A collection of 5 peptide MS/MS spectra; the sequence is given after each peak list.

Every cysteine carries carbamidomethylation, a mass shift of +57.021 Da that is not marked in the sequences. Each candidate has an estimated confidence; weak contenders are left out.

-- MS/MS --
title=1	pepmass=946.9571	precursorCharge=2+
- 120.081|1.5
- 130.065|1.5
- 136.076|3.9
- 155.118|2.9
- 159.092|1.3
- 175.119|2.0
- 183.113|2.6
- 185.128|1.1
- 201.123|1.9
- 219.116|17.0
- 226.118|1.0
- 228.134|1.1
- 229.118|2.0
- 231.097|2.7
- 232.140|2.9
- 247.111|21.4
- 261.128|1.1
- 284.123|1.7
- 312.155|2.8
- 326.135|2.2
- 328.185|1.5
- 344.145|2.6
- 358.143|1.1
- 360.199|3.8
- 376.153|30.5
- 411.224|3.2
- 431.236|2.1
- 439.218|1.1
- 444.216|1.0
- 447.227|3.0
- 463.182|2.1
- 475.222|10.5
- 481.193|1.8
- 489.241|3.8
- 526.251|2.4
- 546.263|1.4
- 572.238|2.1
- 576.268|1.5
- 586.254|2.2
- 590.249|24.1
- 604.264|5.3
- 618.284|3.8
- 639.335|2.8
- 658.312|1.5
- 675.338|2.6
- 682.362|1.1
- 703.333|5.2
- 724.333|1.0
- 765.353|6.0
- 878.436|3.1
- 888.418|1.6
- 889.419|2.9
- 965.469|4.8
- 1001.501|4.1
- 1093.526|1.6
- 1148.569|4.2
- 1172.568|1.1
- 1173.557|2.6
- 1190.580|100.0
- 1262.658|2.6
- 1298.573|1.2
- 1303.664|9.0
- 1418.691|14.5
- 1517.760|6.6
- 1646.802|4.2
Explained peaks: y10 = 1190.580, b3 = 376.153, b5 = 590.249, b2 = 247.111, a2 = 219.116, y12 = 1418.691, b4 = 475.222, y11 = 1303.664, y13 = 1517.760, y6 = 765.353, b6 = 703.333, y8 = 965.469, y14 = 1646.802, y5 = 618.284, y3 = 360.199, y4 = 489.241, b4-CH4SO = 411.224, y7 = 878.436, a4 = 447.227, y2 = 232.140, b3-CH4SO = 312.155, b6-CH4SO = 639.335, b2-CH4SO = 183.113, y10-NH3 = 1173.557, a6 = 675.338, int EVD = 344.145, b5-CH4SO = 526.251, int EVD-H2O = 326.135, b5-H2O = 572.238, y1 = 175.119, int VE = 229.118, int SL = 201.123, y9 = 1093.526, Imm-F = 120.081, int VEV = 328.185, b3-H2O = 358.143, y10-H2O = 1172.568, int PQ = 226.118
Hits:
* M(+15.99)VEVDIPQSLFEEQGR: near certain, 99%
PTMs: oxidation on M1 | Elemental formula: C81H129N21O29S | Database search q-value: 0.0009 | Measured neutral mass: 1891.900 Da | Order not fixed by the main ion series: M1-V2

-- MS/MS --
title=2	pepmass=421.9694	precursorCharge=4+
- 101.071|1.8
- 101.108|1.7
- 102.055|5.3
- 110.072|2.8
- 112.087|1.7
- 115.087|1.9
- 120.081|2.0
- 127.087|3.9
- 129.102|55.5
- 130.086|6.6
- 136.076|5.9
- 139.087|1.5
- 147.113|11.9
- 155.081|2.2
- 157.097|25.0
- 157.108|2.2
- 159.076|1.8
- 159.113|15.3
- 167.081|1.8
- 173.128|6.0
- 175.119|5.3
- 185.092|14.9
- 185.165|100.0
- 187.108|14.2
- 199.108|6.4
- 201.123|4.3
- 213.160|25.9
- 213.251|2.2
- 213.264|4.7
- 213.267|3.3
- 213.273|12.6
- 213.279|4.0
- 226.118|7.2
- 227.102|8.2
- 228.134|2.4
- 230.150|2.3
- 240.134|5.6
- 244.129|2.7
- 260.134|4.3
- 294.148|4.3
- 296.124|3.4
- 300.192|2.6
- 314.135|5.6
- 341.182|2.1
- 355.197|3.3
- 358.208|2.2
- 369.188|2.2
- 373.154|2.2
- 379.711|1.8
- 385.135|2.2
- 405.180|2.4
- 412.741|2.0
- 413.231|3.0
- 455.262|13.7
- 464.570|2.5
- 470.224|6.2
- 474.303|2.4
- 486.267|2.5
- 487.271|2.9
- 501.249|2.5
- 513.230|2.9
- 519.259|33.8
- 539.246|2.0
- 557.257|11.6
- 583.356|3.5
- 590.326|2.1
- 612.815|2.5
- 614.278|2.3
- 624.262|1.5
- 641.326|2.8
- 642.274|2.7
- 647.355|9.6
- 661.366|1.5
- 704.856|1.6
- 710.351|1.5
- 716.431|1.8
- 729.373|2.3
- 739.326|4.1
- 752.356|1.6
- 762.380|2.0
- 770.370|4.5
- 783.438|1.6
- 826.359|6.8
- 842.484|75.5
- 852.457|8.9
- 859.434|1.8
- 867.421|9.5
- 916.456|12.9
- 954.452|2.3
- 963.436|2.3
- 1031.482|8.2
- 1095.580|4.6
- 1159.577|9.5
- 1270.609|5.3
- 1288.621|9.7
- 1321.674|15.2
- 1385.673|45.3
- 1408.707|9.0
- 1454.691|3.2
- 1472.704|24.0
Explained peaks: a2 = 185.165, y1-H2O = 129.102, y12 = 1385.673, y4 = 519.259, b2 = 213.160, int SP-CO = 157.097, y13 = 1472.704, int VS-CO = 159.113, y12-CH4SO = 1321.674, int SP = 185.092, int VS = 187.108, y4-CH4SO = 455.262, y8 = 916.456, y1 = 147.113, y11 = 1288.621, y5 = 647.355, y10 = 1159.577, y13-CH4SO = 1408.707, y8-CH4SO = 852.457, y9 = 1031.482, int PE = 227.102, int PQ = 226.118, y1-NH3 = 130.086, int PE-CO = 199.108, int PEKD = 470.224, int SPE = 314.135, y11-H2O = 1270.609, Imm-E = 102.055, y10-CH4SO = 1095.580, y4 2+ = 260.134, y2 = 294.148, int GP-CO = 127.087, y5-CH4SO = 583.356, int SPE-H2O = 296.124, int PEK = 355.197, y13-H2O = 1454.691, int KD = 244.129, b3 = 300.192, y4-H2O = 501.249, y3-NH3 = 405.180, y4-CH4SO 2+ = 228.134, y2-CH4SO = 230.150, int DGPD = 385.135, int GP = 155.081, int PQM(+15.99) = 373.154, y3-CH4SO = 358.208, int PDK = 341.182, y6 = 762.380, Imm-Q = 101.071, y7 = 859.434, int SP-H2O = 167.081, Imm-K = 101.108
Hits:
* LVSPEKDGPDKPQM(+15.99)K: near certain, 99%
PTMs: oxidation on M14 | Elemental formula: C72H121N19O25S | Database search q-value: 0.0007 | Measured neutral mass: 1683.848 Da | Order not fixed by the main ion series: L1-V2, P12-Q13

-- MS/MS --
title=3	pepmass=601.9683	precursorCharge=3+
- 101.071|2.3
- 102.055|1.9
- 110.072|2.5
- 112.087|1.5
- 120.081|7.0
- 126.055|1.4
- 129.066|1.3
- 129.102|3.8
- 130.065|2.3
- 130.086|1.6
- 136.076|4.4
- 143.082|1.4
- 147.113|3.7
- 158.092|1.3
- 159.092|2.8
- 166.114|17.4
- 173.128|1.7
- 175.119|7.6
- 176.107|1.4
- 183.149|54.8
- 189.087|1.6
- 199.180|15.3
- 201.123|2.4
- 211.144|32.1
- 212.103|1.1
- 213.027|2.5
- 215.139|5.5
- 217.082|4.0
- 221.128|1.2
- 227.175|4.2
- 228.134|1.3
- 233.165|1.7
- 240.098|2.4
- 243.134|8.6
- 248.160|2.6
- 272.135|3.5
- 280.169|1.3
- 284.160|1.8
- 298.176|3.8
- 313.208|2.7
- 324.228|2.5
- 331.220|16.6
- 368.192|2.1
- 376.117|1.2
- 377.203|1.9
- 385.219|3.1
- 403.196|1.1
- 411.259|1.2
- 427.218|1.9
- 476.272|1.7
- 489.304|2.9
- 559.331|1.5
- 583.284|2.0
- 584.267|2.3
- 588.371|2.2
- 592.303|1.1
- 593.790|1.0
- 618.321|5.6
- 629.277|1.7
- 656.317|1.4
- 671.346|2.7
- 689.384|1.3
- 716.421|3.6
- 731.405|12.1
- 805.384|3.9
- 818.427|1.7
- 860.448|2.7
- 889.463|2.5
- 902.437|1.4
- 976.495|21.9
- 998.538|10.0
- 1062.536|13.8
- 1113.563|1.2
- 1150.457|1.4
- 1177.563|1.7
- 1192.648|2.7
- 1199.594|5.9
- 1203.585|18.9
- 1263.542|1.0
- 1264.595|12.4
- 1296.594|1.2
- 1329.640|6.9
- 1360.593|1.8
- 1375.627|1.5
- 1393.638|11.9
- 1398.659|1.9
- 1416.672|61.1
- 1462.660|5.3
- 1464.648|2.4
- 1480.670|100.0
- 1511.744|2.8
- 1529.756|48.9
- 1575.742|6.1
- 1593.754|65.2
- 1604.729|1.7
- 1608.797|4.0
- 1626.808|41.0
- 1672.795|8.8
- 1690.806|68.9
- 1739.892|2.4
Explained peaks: y12 = 1480.670, y14 = 1690.806, y13 = 1593.754, y12-CH4SO = 1416.672, a2 = 183.149, y13-CH4SO = 1529.756, y14-CH4SO = 1626.808, b2 = 211.144, y2 2+ = 166.114, y2 = 331.220, y8 = 1062.536, y10 = 1264.595, y11 = 1393.638, y8-CH4SO = 998.538, y14-H2O = 1672.795, int EL = 243.134, y1 = 175.119, y11-CH4SO = 1329.640, y13-H2O = 1575.742, int EL-CO = 215.139, y12-H2O = 1462.660, int SE = 217.082, int PLS = 298.176, int DR = 272.135, y6-H2O 2+ = 385.219, y5-NH3 = 671.346, y2-H2O = 313.208, b3 = 324.228, int LS = 201.123, Imm-Q = 101.071, int PLSE = 427.218, Imm-E = 102.055, int PLSESD = 629.277, y9 = 1177.563, int LS-CO = 173.128, int SE-CO = 189.087, y11-H2O = 1375.627, Imm-R-NH3 = 112.087, y4 = 559.331, y1-NH3 = 158.092, y4 2+ = 280.169, int QV = 228.134, y9-CH4SO = 1113.563, b4 = 411.259
Hits:
* LPLSESDM(+15.99)QVELDRR: near certain, 99%
PTMs: oxidation on M8 | Elemental formula: C74H126N22O28S | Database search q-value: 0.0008 | Measured neutral mass: 1802.883 Da | Order not fixed by the main ion series: M8-E11, L12-D13

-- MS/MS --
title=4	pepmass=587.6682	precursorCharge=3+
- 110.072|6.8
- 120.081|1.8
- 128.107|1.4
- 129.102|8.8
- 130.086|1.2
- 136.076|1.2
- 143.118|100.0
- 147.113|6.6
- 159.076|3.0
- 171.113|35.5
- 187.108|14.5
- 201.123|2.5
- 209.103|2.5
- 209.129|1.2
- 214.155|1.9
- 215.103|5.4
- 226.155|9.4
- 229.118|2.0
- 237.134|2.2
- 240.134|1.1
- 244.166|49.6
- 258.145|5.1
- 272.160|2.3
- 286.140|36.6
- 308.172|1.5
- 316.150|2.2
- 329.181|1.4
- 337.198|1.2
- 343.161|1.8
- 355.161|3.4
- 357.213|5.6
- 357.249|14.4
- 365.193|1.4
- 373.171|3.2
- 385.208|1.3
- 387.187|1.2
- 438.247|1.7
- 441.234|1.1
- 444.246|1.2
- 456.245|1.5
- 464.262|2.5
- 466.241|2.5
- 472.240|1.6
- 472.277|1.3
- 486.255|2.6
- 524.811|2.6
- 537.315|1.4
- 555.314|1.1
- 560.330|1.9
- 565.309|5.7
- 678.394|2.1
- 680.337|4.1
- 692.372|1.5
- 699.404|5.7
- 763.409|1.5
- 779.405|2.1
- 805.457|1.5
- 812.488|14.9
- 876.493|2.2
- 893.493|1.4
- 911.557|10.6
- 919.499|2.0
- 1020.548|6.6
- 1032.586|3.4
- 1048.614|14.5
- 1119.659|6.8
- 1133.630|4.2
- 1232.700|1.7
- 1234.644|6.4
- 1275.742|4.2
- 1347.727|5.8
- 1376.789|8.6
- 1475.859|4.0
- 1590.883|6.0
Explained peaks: a2 = 143.118, y2 = 244.166, b3 = 286.140, b2 = 171.113, y7 = 812.488, int DV-CO = 187.108, y9 = 1048.614, y3 = 357.249, y8 = 911.557, y2-H2O = 226.155, y1-H2O = 129.102, y13 = 1376.789, y10 = 1119.659, Imm-H = 110.072, y1 = 147.113, y15 = 1590.883, y6 = 699.404, a4 = 357.213, int DV = 215.103, a3 = 258.145, y12 = 1275.742, y14 = 1475.859, int DVTG = 373.171, int TG = 159.076, b5 = 486.255, y9 2+ = 524.811, int HVIN = 464.262, int AH = 209.103, int VT = 201.123, int DVT = 316.150, int HV = 237.134, int LD = 229.118, y10 2+ = 560.330, int NLD = 343.161, int VAH = 308.172, int INLD = 456.245, int TGVA = 329.181, int GVAH = 365.193, b4 = 385.208, y4 = 472.277, y1-NH3 = 130.086
Hits:
* GLDVTGVAHVINLDLPK: near certain, 99%
PTMs: none | Elemental formula: C79H133N21O24 | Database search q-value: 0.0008 | Measured neutral mass: 1759.983 Da | Order not fixed by the main ion series: G1-L2, G6-V7, N12-L13

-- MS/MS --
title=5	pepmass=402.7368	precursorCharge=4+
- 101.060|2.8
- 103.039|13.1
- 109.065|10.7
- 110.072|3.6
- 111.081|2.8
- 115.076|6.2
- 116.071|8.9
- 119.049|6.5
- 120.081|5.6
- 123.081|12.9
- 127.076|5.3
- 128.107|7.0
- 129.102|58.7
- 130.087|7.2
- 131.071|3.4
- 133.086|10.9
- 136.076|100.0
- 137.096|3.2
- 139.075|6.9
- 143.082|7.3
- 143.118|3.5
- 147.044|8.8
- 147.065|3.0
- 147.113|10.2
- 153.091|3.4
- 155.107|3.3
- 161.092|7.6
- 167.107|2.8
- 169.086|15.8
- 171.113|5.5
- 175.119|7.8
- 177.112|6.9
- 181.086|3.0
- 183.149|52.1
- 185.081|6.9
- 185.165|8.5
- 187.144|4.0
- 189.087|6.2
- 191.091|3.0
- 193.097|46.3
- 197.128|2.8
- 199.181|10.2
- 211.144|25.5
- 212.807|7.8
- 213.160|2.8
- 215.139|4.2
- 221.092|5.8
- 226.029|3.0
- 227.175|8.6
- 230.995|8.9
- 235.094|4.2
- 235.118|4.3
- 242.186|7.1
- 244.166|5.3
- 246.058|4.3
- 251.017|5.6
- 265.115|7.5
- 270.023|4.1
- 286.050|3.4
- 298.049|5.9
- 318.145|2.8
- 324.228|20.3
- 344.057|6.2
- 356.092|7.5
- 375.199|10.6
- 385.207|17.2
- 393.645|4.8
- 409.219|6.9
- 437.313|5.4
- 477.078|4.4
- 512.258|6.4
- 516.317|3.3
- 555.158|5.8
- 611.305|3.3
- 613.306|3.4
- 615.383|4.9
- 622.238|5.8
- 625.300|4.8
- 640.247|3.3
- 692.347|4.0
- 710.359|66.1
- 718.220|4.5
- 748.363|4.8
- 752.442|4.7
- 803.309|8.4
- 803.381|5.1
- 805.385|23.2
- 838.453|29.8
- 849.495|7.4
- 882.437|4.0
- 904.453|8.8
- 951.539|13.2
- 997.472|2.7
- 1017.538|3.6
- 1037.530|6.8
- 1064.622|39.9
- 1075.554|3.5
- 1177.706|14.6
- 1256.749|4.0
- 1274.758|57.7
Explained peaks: Imm-Y = 136.076, y8 = 710.359, y1-H2O = 129.102, y13 = 1274.758, y11 = 1064.622, y9 = 838.453, int PIL = 324.228, y12 = 1177.706, y10 = 951.539, y5 = 375.199, y1 = 147.113, y1-NH3 = 130.087, y6 = 512.258, b2 = 171.113, int PILI = 437.313, y8-H2O = 692.347, y13-H2O = 1256.749, Imm-H = 110.072, a2 = 143.118, y7 = 613.306, int GYP = 318.145
Hits:
* IGYPILIKPTHGGGGK: near certain, 99%
PTMs: none | Elemental formula: C75H122N20O19 | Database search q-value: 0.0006 | Measured neutral mass: 1606.918 Da | Order not fixed by the main ion series: I1-G2

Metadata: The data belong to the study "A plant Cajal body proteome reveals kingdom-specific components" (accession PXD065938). Sample from Nicotiana benthamiana. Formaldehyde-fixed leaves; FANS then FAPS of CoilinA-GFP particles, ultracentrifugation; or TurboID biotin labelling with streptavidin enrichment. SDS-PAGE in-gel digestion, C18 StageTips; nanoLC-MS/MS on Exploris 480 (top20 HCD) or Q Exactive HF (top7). Digestion: trypsin. Multiply charged fragments may be listed at their singly charged m/z, since the data were charge-deconvoluted.